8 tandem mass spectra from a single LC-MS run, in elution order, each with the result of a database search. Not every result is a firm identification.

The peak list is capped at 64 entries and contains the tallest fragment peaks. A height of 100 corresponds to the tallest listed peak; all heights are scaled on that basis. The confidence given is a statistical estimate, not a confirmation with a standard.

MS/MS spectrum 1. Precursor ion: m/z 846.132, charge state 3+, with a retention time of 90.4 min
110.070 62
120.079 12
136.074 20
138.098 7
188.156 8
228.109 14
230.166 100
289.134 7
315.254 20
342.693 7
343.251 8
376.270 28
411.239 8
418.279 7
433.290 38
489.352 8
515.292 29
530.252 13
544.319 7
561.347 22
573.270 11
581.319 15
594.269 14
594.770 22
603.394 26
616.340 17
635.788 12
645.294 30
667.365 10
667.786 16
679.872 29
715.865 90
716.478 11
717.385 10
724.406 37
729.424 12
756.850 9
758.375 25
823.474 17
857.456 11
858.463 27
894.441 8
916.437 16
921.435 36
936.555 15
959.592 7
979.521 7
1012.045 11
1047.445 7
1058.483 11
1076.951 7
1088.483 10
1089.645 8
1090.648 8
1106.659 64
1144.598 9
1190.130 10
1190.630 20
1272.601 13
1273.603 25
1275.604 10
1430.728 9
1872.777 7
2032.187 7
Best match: [+229.1629]-IGDTIEFRGPN[+0.9840]GLLVYQGK[+229.1629] (confidence 0.90)
Protein match: NADH-cytochrome b5 reductase 3 (Cyb5r3, Q9DCN2)
Position in protein: 136-154
Labelled peaks: 230.166 (cleaved tag), 715.865 (b11^2), 1106.659 (y8), 433.290 (y2), 724.406 (y4), 679.872 (y11-NH3^2), 515.292 (b3), 376.270 (y1), 858.463 (b6), 561.347 (y3), 315.254 (a1), 136.074 (Y immonium), 823.474 (y5), 616.340 (b4), 581.319 (b8^2), 936.555 (y6), 729.424 (b5), 120.079 (F immonium), 857.456 (b14^2), 1430.728 (b11), 1144.598 (b8-NH3), 343.251 (b1), 544.319 (y3-NH3), 979.521 (b16-H2O^2)

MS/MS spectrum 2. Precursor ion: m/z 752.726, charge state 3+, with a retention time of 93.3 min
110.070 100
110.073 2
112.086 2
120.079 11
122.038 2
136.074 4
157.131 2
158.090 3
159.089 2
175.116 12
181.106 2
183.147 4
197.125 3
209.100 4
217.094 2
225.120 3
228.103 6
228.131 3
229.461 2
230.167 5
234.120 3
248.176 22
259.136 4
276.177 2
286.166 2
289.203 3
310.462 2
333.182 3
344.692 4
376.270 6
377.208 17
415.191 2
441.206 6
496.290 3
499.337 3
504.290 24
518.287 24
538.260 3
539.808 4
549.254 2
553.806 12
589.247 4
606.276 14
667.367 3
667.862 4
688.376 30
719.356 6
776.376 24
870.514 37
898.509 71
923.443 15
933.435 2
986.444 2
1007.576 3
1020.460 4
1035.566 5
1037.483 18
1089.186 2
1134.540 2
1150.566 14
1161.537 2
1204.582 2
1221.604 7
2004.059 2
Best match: [+229.1629]-ELFS[-18.0106]PLHALNFGIGGDTTR (confidence 0.70); else [+229.1629]-E[-18.0106]LFSPLHALNFGIGGDTTR (confidence 0.20)
The fragments leave the site open.
Protein match: Platelet-activating factor acetylhydrolase IB subunit alpha2 (Pafah1b2, Q61206)
Position in protein: 61-79
Labelled peaks (top candidate): 110.070 (H immonium), 898.509 (b6), 870.514 (a6), 688.376 (b4), 776.376 (y8), 518.287 (b7^2), 1037.483 (y10), 377.208 (y3), 923.443 (y9), 1150.566 (y11), 606.276 (y6), 553.806 (b8^2), 175.116 (y1), 120.079 (F immonium), 1221.604 (y12), 719.356 (y7), 230.167 (cleaved tag), 1035.566 (b7), 209.100 (int HA), 259.136 (y2-NH3), 589.247 (y6-NH3), 667.862 (b10^2 M+1), 1020.460 (y10-NH3), 158.090 (y1-NH3), 667.367 (b10^2), 1007.576 (a7), 228.131 (int LN), 1204.582 (y12-NH3), 181.106 (int HA-CO), 112.086 (R-NH3 immonium), 549.254 (y5), 217.094 (int FS[-18.0106])

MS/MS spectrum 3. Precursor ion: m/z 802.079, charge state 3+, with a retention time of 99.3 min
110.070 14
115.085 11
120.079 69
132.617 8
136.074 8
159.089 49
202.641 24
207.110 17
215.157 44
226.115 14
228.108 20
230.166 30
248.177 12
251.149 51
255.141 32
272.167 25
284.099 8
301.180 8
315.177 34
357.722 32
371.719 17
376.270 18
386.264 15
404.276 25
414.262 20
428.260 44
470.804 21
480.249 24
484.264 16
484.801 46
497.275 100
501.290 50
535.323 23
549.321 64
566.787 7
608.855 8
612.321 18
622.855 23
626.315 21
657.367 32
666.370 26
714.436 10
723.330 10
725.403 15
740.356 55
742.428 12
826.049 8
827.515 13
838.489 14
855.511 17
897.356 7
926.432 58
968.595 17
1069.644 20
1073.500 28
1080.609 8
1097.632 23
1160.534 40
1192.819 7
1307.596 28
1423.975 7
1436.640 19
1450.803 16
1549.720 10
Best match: [+229.1629]-RN[+0.9840]QLLLEFSFWNEPQPR (confidence 0.99)
Protein match: Protein NipSnap homolog 1 (Nipsnap1, O55125)
Position in protein: 163-179
Labelled peaks: 497.275 (y4), 120.079 (F immonium), 549.321 (b7^2), 926.432 (y7), 740.356 (y6), 251.149 (b2^2), 501.290 (b2), 159.089 (W immonium), 484.801 (b6^2), 428.260 (b5^2), 1160.534 (y9), 315.177 (b3^2), 255.141 (y2-NH3), 657.367 (b9-H2O^2), 230.166 (cleaved tag), 1307.596 (y10), 1073.500 (y8), 666.370 (b9^2), 272.167 (y2), 480.249 (y4-NH3), 1097.632 (b7), 622.855 (b8^2), 626.315 (y5), 1069.644 (a7), 1436.640 (y11), 612.321 (b3-NH3), 968.595 (b6), 855.511 (b5), 371.719 (b4^2), 484.264 (b2-NH3), 725.403 (b4-NH3), 386.264 (b1), 226.115 (int PQ), 838.489 (b5-NH3), 827.515 (a5), 742.428 (b4), 723.330 (y6-NH3), 714.436 (a4), 1549.720 (y12), 1080.609 (b7-NH3)

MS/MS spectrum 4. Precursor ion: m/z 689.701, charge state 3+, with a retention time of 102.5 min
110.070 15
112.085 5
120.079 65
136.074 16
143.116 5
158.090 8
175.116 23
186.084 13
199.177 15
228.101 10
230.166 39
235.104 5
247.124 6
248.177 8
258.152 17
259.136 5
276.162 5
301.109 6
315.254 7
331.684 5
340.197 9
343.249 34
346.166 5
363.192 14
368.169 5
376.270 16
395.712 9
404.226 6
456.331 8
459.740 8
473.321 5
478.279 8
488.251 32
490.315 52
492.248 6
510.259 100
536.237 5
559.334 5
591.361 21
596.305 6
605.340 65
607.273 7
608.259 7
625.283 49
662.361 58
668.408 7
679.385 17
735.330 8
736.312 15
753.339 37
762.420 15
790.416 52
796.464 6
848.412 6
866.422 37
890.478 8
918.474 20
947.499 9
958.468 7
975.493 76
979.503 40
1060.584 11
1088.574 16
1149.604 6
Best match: [+229.1629]-LFN[+0.9840]GQQGIIIQN[+0.9840]FSTR (confidence 0.99)
Protein match: Neuronal growth regulator 1 (Negr1, Q80Z24)
Position in protein: 258-273
Labelled peaks: 510.259 (y4), 975.493 (b7), 605.340 (b3), 120.079 (F immonium), 662.361 (b4), 490.315 (b2), 790.416 (b5), 625.283 (y5), 979.503 (y8), 230.166 (cleaved tag), 753.339 (y6), 866.422 (y7), 343.249 (b1), 488.251 (y13^3), 175.116 (y1), 918.474 (b6), 258.152 (y2-H2O), 1088.574 (b8), 736.312 (y6-NH3), 762.420 (a5), 363.192 (y3), 186.084 (int GQ), 1060.584 (a8), 947.499 (a7), 158.090 (y1-NH3), 735.330 (y6-H2O), 890.478 (a6), 958.468 (b7-NH3), 608.259 (y5-NH3), 315.254 (a1), 607.273 (y5-H2O), 301.109 (int N[+0.9840]GQ), 492.248 (y4-H2O), 1149.604 (y10), 848.412 (y7-H2O), 346.166 (y3-NH3), 259.136 (y2-NH3), 368.169 (y6-H2O^2), 112.085 (R-NH3 immonium), 235.104 (int FS), 276.162 (y2)

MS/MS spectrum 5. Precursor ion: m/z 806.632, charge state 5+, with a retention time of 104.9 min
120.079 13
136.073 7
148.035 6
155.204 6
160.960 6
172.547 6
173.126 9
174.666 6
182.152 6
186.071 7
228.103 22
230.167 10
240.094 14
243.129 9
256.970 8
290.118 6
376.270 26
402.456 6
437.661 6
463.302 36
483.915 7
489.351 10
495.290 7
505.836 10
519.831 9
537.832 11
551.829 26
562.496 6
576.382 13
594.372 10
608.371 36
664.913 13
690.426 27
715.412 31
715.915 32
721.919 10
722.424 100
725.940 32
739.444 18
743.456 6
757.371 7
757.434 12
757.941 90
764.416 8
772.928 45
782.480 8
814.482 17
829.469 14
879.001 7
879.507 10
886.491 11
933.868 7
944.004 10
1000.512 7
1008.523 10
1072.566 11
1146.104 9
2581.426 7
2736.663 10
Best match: [+229.1629]-K[+229.1629]TPM[+15.9949]GIILDALEQQ[+0.9840]EDNIN[+0.9840]K[+229.1629]FADYISK[+229.1629] (confidence 0.45); else [+229.1629]-K[+229.1629]TPM[+15.9949]GIILDALEQ[+0.9840]QEDNIN[+0.9840]K[+229.1629]FADYISK[+229.1629] (confidence 0.25); else [+229.1629]-K[+229.1629]TPM[+15.9949]GIILDALEQQEDNIN[+0.9840]K[+229.1629]FADYISK[+229.1629] isolated at M+1 (confidence 0.20)
Protein match: PRA1 family protein 3 (Arl6ip5, Q8R5J9)
Position in protein: 159-185
Labelled peaks (top candidate): 722.424 (b9^2), 757.941 (b10^2), 772.928 (y9^2), 608.371 (b7^2), 463.302 (y2), 715.915 (y8^2 M+1), 715.412 (y8^2), 551.829 (b6^2), 376.270 (y1), 739.444 (y4), 814.482 (b11^2), 829.469 (y10^2), 576.382 (y3), 120.079 (F immonium), 664.913 (b8^2), 1072.566 (y7), 886.491 (y11^2), 944.004 (y12^2), 230.167 (cleaved tag), 879.507 (b12^2 M+1), 1008.523 (y13^2), 243.129 (int LE), 764.416 (y9-NH3^2), 495.290 (b5^2), 136.073 (Y immonium), 879.001 (b12^2)

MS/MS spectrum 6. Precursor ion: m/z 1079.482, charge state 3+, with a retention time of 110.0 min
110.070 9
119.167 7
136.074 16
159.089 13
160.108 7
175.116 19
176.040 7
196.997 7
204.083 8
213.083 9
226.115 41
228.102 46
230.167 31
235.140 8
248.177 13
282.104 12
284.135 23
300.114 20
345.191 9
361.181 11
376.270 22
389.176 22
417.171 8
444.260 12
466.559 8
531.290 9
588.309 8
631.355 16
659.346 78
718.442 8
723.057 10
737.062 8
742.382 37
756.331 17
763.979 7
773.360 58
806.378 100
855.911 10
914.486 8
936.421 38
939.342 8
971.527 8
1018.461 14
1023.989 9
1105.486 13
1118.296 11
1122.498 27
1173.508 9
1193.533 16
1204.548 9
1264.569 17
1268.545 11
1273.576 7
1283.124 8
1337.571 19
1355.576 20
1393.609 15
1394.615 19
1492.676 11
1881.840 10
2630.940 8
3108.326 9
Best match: [+229.1629]-DVSGAM[+15.9949]PDSYSPQYVEAAWYPWWER isolated at M+1 (confidence 0.98)
Protein match: Valine--tRNA ligase (Vars1, Q9Z1Q9)
Position in protein: 290-314
Labelled peaks: 806.378 (b6), 659.346 (b5), 773.360 (y5), 226.115 (int PQ), 936.421 (y6), 742.382 (b6-CH4SO), 230.167 (cleaved tag), 1122.498 (y7), 284.135 (int PW), 389.176 (int PQY), 300.114 (int PDS), 1355.576 (b11), 175.116 (y1), 1337.571 (b11-H2O), 1394.615 (y10 M+1), 1264.569 (y9), 756.331 (y5-NH3), 136.074 (Y immonium), 631.355 (a5), 1193.533 (y8), 1393.609 (y10), 1018.461 (b8), 159.089 (W immonium), 1105.486 (b9), 444.260 (b2), 282.104 (int PDS-H2O), 1492.676 (y11), 1268.545 (b10), 531.290 (b3), 213.083 (int PD), 345.191 (b1), 1204.548 (b10-CH4SO), 588.309 (b4)

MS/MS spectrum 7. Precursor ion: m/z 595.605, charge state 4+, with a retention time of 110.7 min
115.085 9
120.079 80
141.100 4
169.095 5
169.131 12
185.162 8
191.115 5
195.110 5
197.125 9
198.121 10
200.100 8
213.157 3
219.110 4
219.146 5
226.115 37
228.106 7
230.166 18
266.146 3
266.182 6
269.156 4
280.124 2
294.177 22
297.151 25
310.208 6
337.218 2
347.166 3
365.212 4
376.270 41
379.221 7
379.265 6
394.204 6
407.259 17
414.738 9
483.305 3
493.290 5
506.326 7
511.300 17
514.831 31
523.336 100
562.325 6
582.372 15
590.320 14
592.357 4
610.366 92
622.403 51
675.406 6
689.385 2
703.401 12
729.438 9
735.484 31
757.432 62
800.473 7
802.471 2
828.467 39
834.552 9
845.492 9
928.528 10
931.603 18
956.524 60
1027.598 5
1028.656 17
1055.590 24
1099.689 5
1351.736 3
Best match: [+229.1629]-PPSVFAQVPQAPPVLVFK[+229.1629] (confidence 0.99)
Protein match: Aspartate aminotransferase, cytoplasmic (Got1, P05201)
Position in protein: 3-20
Peptide ends: one end was not made by the enzyme
Labelled peaks: 523.336 (y2), 610.366 (b4), 120.079 (F immonium), 757.432 (b5), 956.524 (b7), 622.403 (y3), 376.270 (y1), 828.467 (b6), 226.115 (int PQ), 735.484 (y4), 514.831 (y7^2), 297.151 (int PQA), 1055.590 (b8), 294.177 (int PPV), 931.603 (y6), 230.166 (cleaved tag), 407.259 (int PPVL), 1028.656 (y7), 511.300 (b3), 582.372 (a4), 590.320 (int PQAPPV), 169.131 (int VP-CO), 928.528 (a7), 198.121 (int PQ-CO), 729.438 (a5), 834.552 (y5), 197.125 (int VP), 200.100 (int AQ), 185.162 (int VL-CO), 506.326 (int PPVLV), 800.473 (a6), 310.208 (int PVL), 394.204 (int PQAP), 195.110 (int PP), 1027.598 (a8), 493.290 (b3-H2O), 1099.689 (y8), 169.095 (int AP), 191.115 (int FA-CO), 219.110 (int FA), 365.212 (int APPV), 592.357 (b4-H2O), 141.100 (int AP-CO), 213.157 (int VL), 347.166 (int FAQ), 483.305 (a3), 266.146 (int APP), 1351.736 (b11)

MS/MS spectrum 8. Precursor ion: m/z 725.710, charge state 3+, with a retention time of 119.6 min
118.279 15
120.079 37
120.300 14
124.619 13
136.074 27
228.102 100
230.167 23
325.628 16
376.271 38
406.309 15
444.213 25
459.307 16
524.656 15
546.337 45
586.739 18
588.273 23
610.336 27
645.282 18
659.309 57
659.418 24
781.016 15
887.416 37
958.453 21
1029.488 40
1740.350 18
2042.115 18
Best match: [+229.1629]-N[+0.9840]NEALDAALFYLSM[+15.9949]K[+229.1629] (confidence 0.55); else [+229.1629]-NN[+0.9840]EALDAALFYLSM[+15.9949]K[+229.1629] (confidence 0.45)
The fragments leave the site open.
Protein match: DmX-like protein 2 (Dmxl2, Q8BPN8)
Position in protein: 1659-1673
Labelled peaks (top candidate): 659.309 (b4), 546.337 (y3-CH4SO), 1029.488 (b8), 376.271 (y1), 120.079 (F immonium), 887.416 (b6), 610.336 (y3), 136.074 (Y immonium), 659.418 (y4-CH4SO), 230.167 (cleaved tag), 588.273 (b3), 958.453 (b7), 459.307 (y2-CH4SO)

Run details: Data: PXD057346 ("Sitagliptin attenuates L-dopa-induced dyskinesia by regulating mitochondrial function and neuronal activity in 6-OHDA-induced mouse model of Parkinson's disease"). Species sampled: Mus musculus. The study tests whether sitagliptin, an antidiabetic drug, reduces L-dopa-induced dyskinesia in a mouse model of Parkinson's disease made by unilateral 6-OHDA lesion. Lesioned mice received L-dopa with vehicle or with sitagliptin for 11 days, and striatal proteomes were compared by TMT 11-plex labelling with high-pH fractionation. For digestion, trypsin was used. Fragment spectra were generated by HCD and measured on Orbitrap Exploris 240.